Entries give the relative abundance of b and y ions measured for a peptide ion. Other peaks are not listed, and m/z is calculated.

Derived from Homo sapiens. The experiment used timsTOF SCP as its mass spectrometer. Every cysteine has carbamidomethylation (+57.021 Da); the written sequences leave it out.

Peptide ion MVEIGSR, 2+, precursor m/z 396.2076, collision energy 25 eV
262.151; 205 <y2>
319.172; 232 <y3>
432.257; 212 <y4>
561.299; 999 <y5>
660.367; 307 <y6>

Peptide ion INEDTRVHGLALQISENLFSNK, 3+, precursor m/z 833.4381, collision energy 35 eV
261.156; 539 <y2>
483.244; 431 <b8^2>
495.256; 323 <y4>
511.754; 925 <b9^2>
568.296; 426 <b10^2>
590.304; 637 <y10^2>
603.815; 446 <b11^2>
608.340; 465 <y5>
646.846; 392 <y11^2>
660.357; 598 <b12^2>
724.386; 372 <b13^2>
767.417; 176 <y14^2>
780.928; 328 <b14^2>
828.421; 999 <b7>
851.426; 171 <y7>
938.458; 509 <y8>
1002.529; 411 <b18^2>
1022.501; 186 <b9>
1051.542; 411 <y9>
1076.063; 377 <b19^2>
1179.600; 171 <y10>
1670.886; 44 <y15>

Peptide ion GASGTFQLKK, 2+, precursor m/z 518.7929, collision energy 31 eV
275.208; 200 <y2>
374.167; 460 <b5>
388.292; 413 <y3>
516.350; 713 <y4>
521.235; 286 <b6>
649.294; 206 <b7>
663.419; 999 <y5>
762.378; 393 <b8>
764.466; 473 <y6>
821.488; 906 <y7>
890.473; 593 <b9>
908.520; 806 <y8>

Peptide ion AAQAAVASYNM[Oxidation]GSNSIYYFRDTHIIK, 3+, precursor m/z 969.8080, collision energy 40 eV
271.140; 999 <b3>
342.177; 622 <b4>
413.214; 586 <b5>
512.283; 731 <b6>
583.320; 673 <b7>
611.388; 384 <y5>
670.352; 507 <b8>
947.458; 174 <b10>
980.983; 731 <y16^2>
1119.536; 724 <y18^2>
1198.571; 919 <y20^2>
1199.542; 348 <b22^2>
1248.105; 514 <y21^2>
1319.142; 550 <y23^2>

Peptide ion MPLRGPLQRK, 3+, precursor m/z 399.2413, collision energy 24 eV
216.140; 359 <y3^2>
427.770; 151 <y7^2>
431.272; 269 <y3>
484.312; 715 <y8^2>
532.838; 999 <y9^2>
641.409; 217 <y5>
698.431; 178 <y6>
765.444; 175 <b7>

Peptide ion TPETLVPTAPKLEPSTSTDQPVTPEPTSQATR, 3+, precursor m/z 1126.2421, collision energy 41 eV
429.198; 466 <b4>
493.749; 931 <y9^2>
542.282; 686 <b5>
641.350; 745 <b6>
642.333; 931 <y12^2>
689.385; 982 <b13^2>
760.395; 999 <y7>
986.490; 457 <y9>
1000.482; 677 <y19^2>
1047.534; 500 <b20^2>
1087.538; 694 <y10>
1196.118; 719 <b23^2>
1283.659; 584 <y12>

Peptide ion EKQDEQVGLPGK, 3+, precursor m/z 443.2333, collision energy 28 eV
301.187; 999 <y3>
379.669; 401 <b6^2>
386.203; 278 <b3>
414.271; 164 <y4>
471.293; 416 <y5>
501.230; 143 <b4>
570.361; 333 <y6>
630.273; 161 <b5>
698.420; 310 <y7>
758.332; 172 <b6>
914.421; 182 <b8>
1070.548; 94 <y10>

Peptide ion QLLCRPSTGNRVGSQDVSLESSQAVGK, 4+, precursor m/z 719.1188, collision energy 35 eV
242.150; 964 <b2>
303.203; 544 <y3>
336.187; 62 <b5^2>
502.298; 641 <y5>
503.264; 902 <y10^2>
552.798; 765 <y11^2>
589.330; 282 <y6>
671.366; 572 <b5>
676.362; 661 <y7>
691.870; 999 <b12^2>
720.380; 792 <b13^2>
768.419; 523 <b6>
805.405; 689 <y8>
827.926; 393 <b15^2>
855.451; 482 <b7>
885.439; 689 <b16^2>
918.489; 613 <y9>
978.489; 723 <b18^2>
1005.521; 627 <y10>
1099.553; 717 <b20^2>

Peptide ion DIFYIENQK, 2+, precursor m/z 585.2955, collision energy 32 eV
229.118; 535 <b2>
376.187; 714 <b3>
389.214; 128 <y3>
518.257; 485 <y4>
539.250; 385 <b4>
631.341; 999 <y5>
652.334; 400 <b5>
794.404; 785 <y6>
941.473; 699 <y7>

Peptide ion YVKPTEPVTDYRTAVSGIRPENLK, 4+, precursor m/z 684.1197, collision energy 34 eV
374.240; 708 <y3>
391.234; 470 <b3>
507.291; 887 <y9^2>
647.322; 574 <b11^2>
718.377; 522 <b6>
756.436; 194 <y6>
802.449; 663 <y14^2>
926.542; 760 <y8>
1008.547; 999 <y18^2>
1073.069; 253 <y19^2>
1123.592; 775 <y20^2>

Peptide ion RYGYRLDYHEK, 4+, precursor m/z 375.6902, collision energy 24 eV
276.155; 143 <y2>
288.642; 120 <y4^2>
320.172; 202 <b2>
348.682; 542 <b5^2>
377.193; 123 <b3>
405.224; 162 <b6^2>
413.214; 326 <y3>
462.738; 999 <b7^2>
540.257; 176 <b4>
544.270; 254 <b8^2>
576.278; 139 <y4>
590.791; 197 <y9^2>
612.799; 173 <b9^2>
691.305; 151 <y5>
804.389; 85 <y6>
809.442; 161 <b6>

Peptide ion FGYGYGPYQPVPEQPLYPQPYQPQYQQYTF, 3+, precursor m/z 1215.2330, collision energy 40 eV
267.134; 675 <y2>
368.160; 879 <b3>
430.197; 640 <y3>
558.256; 811 <y4>
588.245; 606 <b5>
645.267; 563 <b6>
686.314; 981 <y5>
849.378; 299 <y6>
905.383; 845 <b8>
977.436; 512 <y7>
1033.441; 999 <b9>
1074.489; 691 <y8>
1202.548; 282 <y9>
1229.563; 606 <b11>
1462.664; 188 <y11>
1583.717; 299 <b14>
1687.775; 265 <y13>